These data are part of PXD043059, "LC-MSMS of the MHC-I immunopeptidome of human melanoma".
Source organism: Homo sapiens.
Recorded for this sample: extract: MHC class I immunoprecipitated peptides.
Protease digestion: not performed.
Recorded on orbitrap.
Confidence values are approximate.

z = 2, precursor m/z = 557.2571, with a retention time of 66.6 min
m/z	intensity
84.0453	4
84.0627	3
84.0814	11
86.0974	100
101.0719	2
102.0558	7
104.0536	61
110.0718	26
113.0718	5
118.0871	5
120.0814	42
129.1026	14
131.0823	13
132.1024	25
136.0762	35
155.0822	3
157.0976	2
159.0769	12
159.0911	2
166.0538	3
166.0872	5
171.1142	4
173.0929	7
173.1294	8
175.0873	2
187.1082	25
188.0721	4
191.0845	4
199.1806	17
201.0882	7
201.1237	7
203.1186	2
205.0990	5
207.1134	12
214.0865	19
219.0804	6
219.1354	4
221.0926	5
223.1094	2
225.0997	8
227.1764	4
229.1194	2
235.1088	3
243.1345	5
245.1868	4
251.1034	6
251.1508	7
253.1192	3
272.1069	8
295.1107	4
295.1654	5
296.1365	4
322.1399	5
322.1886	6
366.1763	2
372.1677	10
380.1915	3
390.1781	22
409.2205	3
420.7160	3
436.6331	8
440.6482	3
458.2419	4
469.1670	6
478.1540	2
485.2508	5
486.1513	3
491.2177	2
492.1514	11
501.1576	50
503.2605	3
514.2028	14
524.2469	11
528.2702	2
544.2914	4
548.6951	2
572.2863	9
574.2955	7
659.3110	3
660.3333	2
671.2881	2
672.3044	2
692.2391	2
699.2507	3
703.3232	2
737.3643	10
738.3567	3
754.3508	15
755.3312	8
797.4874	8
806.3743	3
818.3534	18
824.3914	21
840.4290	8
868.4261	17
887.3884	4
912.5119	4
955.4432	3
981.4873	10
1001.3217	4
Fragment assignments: [(166.0872, "y1"), (253.1192, "y2"), (390.1781, "y3"), (503.2605, "y4"), (574.2955, "y5"), (737.3643, "y6"), (824.3914, "y7"), (955.4432, "y8"), (159.0769, "b2"), (235.1088, "y2-18"), (372.1677, "y3-18"), (485.2508, "y4-18"), (806.3743, "y7-18"), (272.1069, "b3-18"), (131.0823, "a2"), (191.0845, "MS-28 internal"), (219.0804, "MS internal"), (223.1094, "SY-28 internal"), (225.0997, "HS internal"), (251.1034, "SY internal"), (251.1508, "LH internal"), (322.1399, "SYA internal"), (322.1886, "ALH internal"), (409.2205, "ALHS internal"), (86.0974, "immonium L/I"), (104.0536, "immonium M"), (110.0718, "immonium H"), (120.0814, "immonium F"), (136.0762, "immonium Y")]
Plausible peptides:
#1 GTMSYALHSF [firm]
PTMs: none | Bonds covered: 8 of 9 | Source protein: Calcineurin-binding protein cabin-1 (CABIN1, Q9Y6J0) | Observed mass: 1112.500 Da | Residues whose order the peaks leave open: G1-T2